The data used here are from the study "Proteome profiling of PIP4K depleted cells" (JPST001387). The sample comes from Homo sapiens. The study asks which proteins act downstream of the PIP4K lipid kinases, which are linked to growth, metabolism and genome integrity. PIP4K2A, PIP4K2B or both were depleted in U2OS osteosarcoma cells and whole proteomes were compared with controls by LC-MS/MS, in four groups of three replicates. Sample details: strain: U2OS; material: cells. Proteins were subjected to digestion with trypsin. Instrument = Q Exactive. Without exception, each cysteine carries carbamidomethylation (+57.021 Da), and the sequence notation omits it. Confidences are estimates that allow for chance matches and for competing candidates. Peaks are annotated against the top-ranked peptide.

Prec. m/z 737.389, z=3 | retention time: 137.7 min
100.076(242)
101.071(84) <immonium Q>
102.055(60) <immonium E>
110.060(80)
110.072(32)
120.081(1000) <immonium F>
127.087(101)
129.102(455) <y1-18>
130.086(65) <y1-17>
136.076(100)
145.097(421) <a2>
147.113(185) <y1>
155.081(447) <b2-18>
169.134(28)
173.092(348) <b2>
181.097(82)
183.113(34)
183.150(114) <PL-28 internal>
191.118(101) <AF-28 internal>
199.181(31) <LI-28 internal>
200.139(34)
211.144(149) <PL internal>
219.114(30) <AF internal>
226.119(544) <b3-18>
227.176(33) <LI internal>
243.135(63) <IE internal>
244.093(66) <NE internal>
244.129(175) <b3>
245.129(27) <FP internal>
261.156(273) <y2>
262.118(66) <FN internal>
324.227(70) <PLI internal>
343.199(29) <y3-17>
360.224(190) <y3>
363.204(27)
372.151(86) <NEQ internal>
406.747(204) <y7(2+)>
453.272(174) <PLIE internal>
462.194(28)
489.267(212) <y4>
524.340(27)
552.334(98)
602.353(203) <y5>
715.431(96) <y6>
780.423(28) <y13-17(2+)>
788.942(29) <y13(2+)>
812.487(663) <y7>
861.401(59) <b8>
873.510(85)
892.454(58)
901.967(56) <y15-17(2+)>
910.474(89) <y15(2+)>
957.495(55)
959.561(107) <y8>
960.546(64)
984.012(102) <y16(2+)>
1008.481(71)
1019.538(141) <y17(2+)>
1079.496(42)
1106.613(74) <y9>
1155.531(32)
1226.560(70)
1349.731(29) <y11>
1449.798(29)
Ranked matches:
1. ATAFNEQVDKFFPLIEVNK	confident
Theoretical neutral mass: 2209.1419 Da
Share of listed intensity explained: 84%
Bond coverage: 14 of 18
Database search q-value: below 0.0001
Protein match: Replication protein A 70 kDa DNA-binding subunit (RPA1, P27694)
Location: 235-253
Species: Homo sapiens
Measured neutral mass: 2209.145 Da
Stretches of unproven order: A1-T2, N5-E6, Q7-V8, D9-K10